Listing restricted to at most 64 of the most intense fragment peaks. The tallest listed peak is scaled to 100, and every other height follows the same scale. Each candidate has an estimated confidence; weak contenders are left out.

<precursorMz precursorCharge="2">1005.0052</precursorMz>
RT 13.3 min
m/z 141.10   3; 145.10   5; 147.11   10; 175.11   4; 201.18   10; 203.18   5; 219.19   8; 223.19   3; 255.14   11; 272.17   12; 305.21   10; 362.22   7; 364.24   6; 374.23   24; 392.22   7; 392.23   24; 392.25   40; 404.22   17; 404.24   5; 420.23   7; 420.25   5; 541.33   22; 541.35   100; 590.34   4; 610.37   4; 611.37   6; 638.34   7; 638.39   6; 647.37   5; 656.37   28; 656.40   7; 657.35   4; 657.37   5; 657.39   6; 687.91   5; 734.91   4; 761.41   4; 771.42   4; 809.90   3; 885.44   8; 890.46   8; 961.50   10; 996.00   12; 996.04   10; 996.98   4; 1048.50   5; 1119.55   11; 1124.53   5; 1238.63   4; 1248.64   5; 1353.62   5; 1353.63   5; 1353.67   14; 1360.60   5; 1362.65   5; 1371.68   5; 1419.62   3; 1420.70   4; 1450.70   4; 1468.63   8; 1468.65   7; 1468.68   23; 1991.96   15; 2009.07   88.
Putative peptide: [iTRAQ8plex]-SPTGNEAYNDN[Deamidated]GLVPR
How sure: near certain
Modified residues: an iTRAQ 8-plex tag on the N-terminus and deamidation on N11
Calculated mass: 2007.9805 Da
Backbone bonds with an ion: 10 of 15
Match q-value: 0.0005
Measured neutral mass: 2007.996 Da
Residues whose order the peaks leave open: P2-T3, N9-D10, G12-V14, P15-R16
Peaks accounted for: 255.14 (y2-17) | 272.17 (y2) | 392.25 (b1) | 541.35 (y5) | 590.34 (b3) | 647.37 (b4) | 656.37 (y6) | 761.41 (b5) | 885.44 (y8) | 890.46 (b6) | 961.50 (b7) | 996.00 (parent-18^2+) | 1048.50 (y9) | 1119.55 (y10) | 1124.53 (b8) | 1353.62 (b10) | 1362.65 (y12) | 1419.62 (y13) | 1468.65 (b11)

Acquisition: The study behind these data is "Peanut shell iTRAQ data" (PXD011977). Taxon: Arachis hypogaea. Sample conditions: run type: fraction series; material: shell; extract: high-pH reversed-phase peptide fraction; itraq channels: mixed treatment conditions. The peptides come from proteins digested with trypsin. MS used: TripleTOF 5600.